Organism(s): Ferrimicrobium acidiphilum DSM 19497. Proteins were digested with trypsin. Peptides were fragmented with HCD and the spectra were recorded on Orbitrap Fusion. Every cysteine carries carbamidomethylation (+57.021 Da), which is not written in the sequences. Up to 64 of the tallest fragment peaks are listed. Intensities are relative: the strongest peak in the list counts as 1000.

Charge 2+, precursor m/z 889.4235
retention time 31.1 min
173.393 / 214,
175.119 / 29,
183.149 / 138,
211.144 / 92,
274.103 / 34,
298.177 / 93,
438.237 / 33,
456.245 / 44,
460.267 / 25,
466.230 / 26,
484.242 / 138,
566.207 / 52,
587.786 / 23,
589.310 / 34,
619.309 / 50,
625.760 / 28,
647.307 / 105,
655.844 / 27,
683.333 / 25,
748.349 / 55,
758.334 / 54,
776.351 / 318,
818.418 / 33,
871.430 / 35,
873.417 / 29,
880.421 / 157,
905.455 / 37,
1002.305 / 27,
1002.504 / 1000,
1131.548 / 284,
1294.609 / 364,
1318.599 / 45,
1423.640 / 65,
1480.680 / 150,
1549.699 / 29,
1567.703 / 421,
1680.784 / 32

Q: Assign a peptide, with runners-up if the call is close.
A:
#1 PLSGEYEPSTQEWVR [99%]

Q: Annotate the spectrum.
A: y1+ = 175.12; y3+ = 460.27; y4+ = 589.31; y6+ = 818.42; y7+ = 905.46; y8+ = 1002.50; y9+ = 1131.55; y10+ = 1294.61; y11+ = 1423.64; y12+ = 1480.68; y13+ = 1567.70; y14+ = 1680.78; b2+ = 211.14; b3+ = 298.18; b5+ = 484.24; b6+ = 647.31; b7+ = 776.35; b12+ = 1318.60; y13-H2O+ = 1549.70; b5-H2O+ = 466.23; b7-H2O+ = 758.33; a2+ = 183.15; a5+ = 456.25; a6+ = 619.31; a7+ = 748.35; precursor-H2O++ = 880.42; internal-SGE = 274.10

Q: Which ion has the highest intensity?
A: m/z 1002.504 corresponds to y8+, i.e. the last 8 residues (PSTQEWVR), charge 1+.

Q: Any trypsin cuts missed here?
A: Zero missed sites.

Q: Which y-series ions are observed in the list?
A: y1, y3, y4, y6, y7, y8, y9, y10, y11, y12, y13 and y14.

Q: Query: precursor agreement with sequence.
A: Computed m/z 889.4232, giving +0.3 ppm error.